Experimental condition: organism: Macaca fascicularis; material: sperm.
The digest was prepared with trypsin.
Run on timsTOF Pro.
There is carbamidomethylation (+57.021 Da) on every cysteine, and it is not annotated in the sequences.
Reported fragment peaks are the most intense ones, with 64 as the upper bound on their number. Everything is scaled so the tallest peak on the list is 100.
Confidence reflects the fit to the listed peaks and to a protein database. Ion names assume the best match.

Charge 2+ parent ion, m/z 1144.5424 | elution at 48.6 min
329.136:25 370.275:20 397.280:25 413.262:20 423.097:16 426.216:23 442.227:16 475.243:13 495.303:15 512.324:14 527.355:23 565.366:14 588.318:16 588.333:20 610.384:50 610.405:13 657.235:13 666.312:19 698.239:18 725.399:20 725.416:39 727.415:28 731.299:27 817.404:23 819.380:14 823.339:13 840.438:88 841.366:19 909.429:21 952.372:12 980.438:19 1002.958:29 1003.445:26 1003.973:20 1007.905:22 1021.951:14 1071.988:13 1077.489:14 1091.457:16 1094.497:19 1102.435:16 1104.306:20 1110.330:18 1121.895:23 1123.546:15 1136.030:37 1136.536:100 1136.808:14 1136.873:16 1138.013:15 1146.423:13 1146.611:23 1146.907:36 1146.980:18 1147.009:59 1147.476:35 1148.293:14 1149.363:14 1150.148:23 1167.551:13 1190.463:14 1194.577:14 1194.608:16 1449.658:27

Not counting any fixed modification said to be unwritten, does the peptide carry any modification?
The answer is no.

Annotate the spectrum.
475.243: y4
588.333: y5
817.404: y7
1094.497: y9
1002.958: y18^2
397.280: b4
610.384: b6
725.416: b7
840.438: b8
1123.546: b11
1194.608: b12
1077.489: y9-NH3
1136.030: precursor-NH3^2
442.227: int(INVD)

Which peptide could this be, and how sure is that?
#1 VIAINVDDPDAANYNDINDVK, 99%

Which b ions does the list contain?
b4, b6, b7, b8, b11 and b12.

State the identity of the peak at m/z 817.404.
The peak at m/z 817.404 is the ion y7, which here means the last 7 residues (NDINDVK), charge 1+.